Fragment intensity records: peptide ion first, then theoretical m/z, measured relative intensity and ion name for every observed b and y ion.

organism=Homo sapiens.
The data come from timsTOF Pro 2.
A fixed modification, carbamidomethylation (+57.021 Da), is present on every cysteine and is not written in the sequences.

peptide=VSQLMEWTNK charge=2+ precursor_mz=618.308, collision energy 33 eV
261.156/8.4 "y2"
315.166/10.8 "b3"
362.203/21.4 "y3"
428.250/11.4 "b4"
548.283/19.2 "y4"
559.291/13.7 "b5"
677.325/51.1 "y5"
688.333/13.2 "b6"
808.366/100.0 "y6"
921.450/46.8 "y7"
975.460/4.2 "b8"
1049.508/16.8 "y8"
1089.503/8.9 "b9"
1136.541/22.2 "y9"

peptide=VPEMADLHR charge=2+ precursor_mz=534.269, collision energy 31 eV
425.262/13.2 "y3"
457.212/20.6 "b4"
540.289/29.9 "y4"
611.326/46.3 "y5"
742.366/100.0 "y6"
871.409/52.9 "y7"
968.462/8.3 "y8"

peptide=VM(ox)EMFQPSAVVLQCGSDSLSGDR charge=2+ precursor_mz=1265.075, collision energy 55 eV
347.167/91.8 "y3"
376.154/66.4 "b3"
654.263/100.0 "b5"
782.321/100.0 "b6"
836.374/60.6 "y8"
893.396/32.0 "y9"
1053.427/51.7 "y10"
1181.485/55.8 "y11"
1235.580/47.5 "b11"
1294.569/23.8 "y12"

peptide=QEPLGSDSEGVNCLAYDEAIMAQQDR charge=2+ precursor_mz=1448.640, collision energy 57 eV
355.161/34.5 "b3"
418.204/100.0 "y3"
468.245/64.6 "b4"
546.263/54.1 "y4"
612.299/27.3 "b6"
617.300/35.9 "y5"
727.326/38.6 "b7"
748.341/49.5 "y6"
861.425/45.5 "y7"
932.462/65.5 "y8"
943.400/26.4 "b9"
1000.422/45.9 "b10"
1061.504/42.3 "y9"
1099.490/48.2 "b11"
1176.531/15.9 "y10"
1213.533/19.1 "b12"
1339.595/5.5 "y11"
1410.632/26.4 "y12"

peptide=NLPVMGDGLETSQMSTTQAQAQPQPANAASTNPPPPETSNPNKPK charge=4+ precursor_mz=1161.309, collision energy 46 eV
424.255/43.9 "b4"
555.296/54.1 "b5"
604.817/97.9 "y11++"
612.317/34.4 "b6"
653.344/83.8 "y12++"
701.870/62.2 "y13++"
727.344/83.8 "b7"
897.450/73.6 "b9"
1065.035/23.0 "y21++"
1127.540/100.0 "b11"
1177.590/92.6 "y23++"
1341.167/79.7 "y26++"
1376.686/60.2 "y27++"
1473.671/48.0 "b14"

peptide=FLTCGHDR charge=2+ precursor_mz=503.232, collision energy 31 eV
427.205/53.5 "y3"
484.226/36.0 "y4"
522.238/40.7 "b4"
644.257/57.6 "y5"
745.305/100.0 "y6"
858.389/58.2 "y7"

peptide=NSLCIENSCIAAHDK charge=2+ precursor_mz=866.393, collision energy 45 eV
315.166/35.5 "b3"
399.199/72.5 "y3"
470.236/86.2 "y4"
475.197/84.1 "b4"
541.273/49.3 "y5"
654.357/40.6 "y6"
717.324/69.6 "b6"
814.388/82.6 "y7"
831.367/100.0 "b7"
901.420/44.9 "y8"
918.399/27.5 "b8"
1015.463/66.7 "y9"
1144.505/41.3 "y10"
1257.589/45.7 "y11"
1417.620/33.3 "y12"

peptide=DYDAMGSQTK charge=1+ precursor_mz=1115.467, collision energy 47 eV
394.124/37.4 "b3"
520.273/44.3 "y5"
651.313/93.9 "y6"
722.350/100.0 "y7"
837.377/25.2 "y8"

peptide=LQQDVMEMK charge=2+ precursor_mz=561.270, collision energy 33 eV
242.150/34.3 "b2"
278.153/100.0 "y2"
370.208/17.2 "b3"
485.235/53.9 "b4"
538.236/39.7 "y4"
637.305/38.2 "y5"
715.344/20.6 "b6"
752.332/62.7 "y6"
880.390/67.1 "y7"
1008.449/72.1 "y8"

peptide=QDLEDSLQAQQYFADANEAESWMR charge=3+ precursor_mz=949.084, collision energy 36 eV
486.219/32.0 "b4"
579.271/89.9 "y4"
688.278/47.7 "b6"
708.313/41.4 "y5"
713.806/85.9 "y12++"
779.350/100.0 "y6"
801.362/88.3 "b7"
929.421/35.2 "b8"
958.915/57.0 "y16++"
1000.458/28.9 "b9"
1022.436/30.5 "y8"
1022.945/48.4 "y17++"
1093.473/55.5 "y9"
1128.517/57.8 "b10"
1208.500/32.0 "y10"
1256.575/53.9 "b11"
1279.537/18.7 "y11"
1426.606/35.2 "y12"

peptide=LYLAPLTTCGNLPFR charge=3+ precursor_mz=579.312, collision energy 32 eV
277.155/55.0 "b2"
419.240/55.0 "y3"
532.324/38.0 "y4"
646.367/69.0 "y5"
703.389/100.0 "y6"
964.467/35.7 "y8"

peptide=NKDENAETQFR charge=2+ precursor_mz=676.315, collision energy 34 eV
358.172/50.0 "b3"
450.246/100.0 "y3"
487.215/23.2 "b4"
551.294/27.8 "y4"
751.373/26.8 "y6"
865.416/14.6 "y7"
994.459/40.1 "y8"
1109.486/27.1 "y9"

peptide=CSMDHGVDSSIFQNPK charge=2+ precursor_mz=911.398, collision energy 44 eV
486.267/61.0 "y4"
631.196/100.0 "b5"
633.336/78.0 "y5"
688.218/85.6 "b6"
787.286/69.5 "b7"
902.313/31.3 "b8"
1076.377/77.1 "b10"
1191.600/51.7 "y11"
1443.686/40.7 "y13"
1578.631/19.5 "b14"